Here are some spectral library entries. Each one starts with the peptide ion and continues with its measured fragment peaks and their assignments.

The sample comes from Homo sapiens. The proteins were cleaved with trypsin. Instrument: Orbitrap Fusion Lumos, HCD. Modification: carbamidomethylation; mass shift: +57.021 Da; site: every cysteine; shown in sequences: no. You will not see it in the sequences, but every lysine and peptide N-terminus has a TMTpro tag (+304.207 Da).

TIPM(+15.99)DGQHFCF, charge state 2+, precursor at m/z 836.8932
110.071 26 imm. H
120.081 2 imm. F
178.406 100
178.412 39
178.416 4
257.139 5
285.134 12
305.136 2
305.214 2 intact tag
308.106 7 y2-H2O
323.146 3 int(GQH)
326.116 3 y2
336.145 2
406.262 18 b1
434.170 3
468.245 2
470.215 2 int(GQHF)
473.183 2 y3
481.205 2
491.351 8 a2
501.335 4 b2-H2O
519.346 41 b2
545.202 3 int(PM(+15.99)DGQ)
546.294 3
546.810 3
554.807 9
559.799 3
568.804 15
577.801 4
578.294 3
586.807 15
600.804 10 b8 2+
610.244 12 y4
618.263 3
628.342 6
642.338 10
660.341 6
674.339 3 b9 2+
676.850 3
699.435 3 b4-CH4SO
708.355 4
722.355 4
731.357 2
740.357 2
754.355 3 b10 2+
795.323 7 y6
804.894 14 precursor-CH4SO 2+
814.464 10 b5-CH4SO
871.484 4 b6-CH4SO
878.460 6 b5
888.510 2
929.257 3
935.481 4 b6
971.548 4
993.386 2 y8-CH4SO
999.543 21 b7-CH4SO
1035.547 3 a7
1063.541 16 b7
1090.440 10 y9-CH4SO
1154.439 4 y9
1447.636 2
1448.643 4
1452.657 3
1453.662 3
ID confidence: almost certain

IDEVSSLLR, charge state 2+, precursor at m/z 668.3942
110.071 2
158.092 3 y1-NH3
175.119 22 y1
178.408 100
178.414 2
178.417 3
199.787 2
230.170 6
271.176 5 y2-NH3
305.214 4 intact tag
381.222 3
384.261 2 y3-NH3
388.288 2
390.304 4 a1
401.287 2 y3
415.733 3
416.282 1
418.299 7 b1
424.738 1
450.243 1
451.320 2
488.319 2 y4
531.310 2
533.326 13 b2
564.404 1
575.352 3 y5
614.383 1
647.384 2
659.389 6 precursor-H2O 2+
662.368 10 b3
674.419 10 y6
757.474 2
761.436 5 b4
803.462 31 y7
830.459 1 b5-H2O
848.469 3 b5
901.462 2 y8-NH3
907.507 1 a6
917.490 9 b6-H2O
918.489 14 y8
921.972 2
929.363 2
935.500 11 b6
1020.588 2 a7
1030.573 6 b7-H2O
1048.586 5 b7
1088.594 2
1103.605 2
1106.615 7
1144.625 2
1157.618 5
1161.645 5
1162.635 7
1163.639 16
1173.647 7
1174.644 23
1175.642 26
1178.656 16
1179.659 74
1181.661 100
1202.645 2
1204.636 2
1207.653 8
1209.657 8
ID confidence: almost certain